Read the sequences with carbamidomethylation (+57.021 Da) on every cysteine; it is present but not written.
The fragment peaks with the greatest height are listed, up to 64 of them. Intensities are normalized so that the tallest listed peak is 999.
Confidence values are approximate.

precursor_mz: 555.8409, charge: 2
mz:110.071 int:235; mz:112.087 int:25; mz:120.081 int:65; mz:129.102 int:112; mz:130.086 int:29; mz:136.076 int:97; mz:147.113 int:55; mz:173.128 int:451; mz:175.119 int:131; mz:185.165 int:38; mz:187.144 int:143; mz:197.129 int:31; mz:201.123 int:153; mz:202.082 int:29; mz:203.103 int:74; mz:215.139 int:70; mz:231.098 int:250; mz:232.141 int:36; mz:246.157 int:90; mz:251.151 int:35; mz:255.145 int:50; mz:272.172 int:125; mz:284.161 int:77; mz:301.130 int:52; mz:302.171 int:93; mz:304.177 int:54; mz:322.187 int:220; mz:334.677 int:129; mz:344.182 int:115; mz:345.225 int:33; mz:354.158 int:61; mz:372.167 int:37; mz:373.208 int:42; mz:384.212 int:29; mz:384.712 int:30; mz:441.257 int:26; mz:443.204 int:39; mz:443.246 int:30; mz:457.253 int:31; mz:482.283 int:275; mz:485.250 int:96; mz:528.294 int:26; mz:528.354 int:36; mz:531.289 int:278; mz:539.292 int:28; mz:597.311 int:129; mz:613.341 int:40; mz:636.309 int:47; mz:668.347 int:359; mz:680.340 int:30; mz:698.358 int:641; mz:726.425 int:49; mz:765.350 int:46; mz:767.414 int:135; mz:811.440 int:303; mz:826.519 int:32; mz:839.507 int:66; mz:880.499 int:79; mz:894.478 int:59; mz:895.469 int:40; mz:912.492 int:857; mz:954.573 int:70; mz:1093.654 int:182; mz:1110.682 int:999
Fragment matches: immonium R-NH3 = 112.087, y1 = 175.119, y2-NH3 = 255.145, y2 = 272.172, b5 = 613.341, b6 = 726.425, y7 = 826.519, b7 = 839.507, y8 = 954.573
Candidates, best first:
* RQSIQILPR (prob. 90%)
Modifications: none | Formula: C48H87N17O13 | Precursor error: +0.3 ppm | Cleavages seen: 6 of 8 | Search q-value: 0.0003 | Order not shown by the fragments: S3-Q5

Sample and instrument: enzyme=trypsin. Instrument for these spectra: Orbitrap Exploris 480.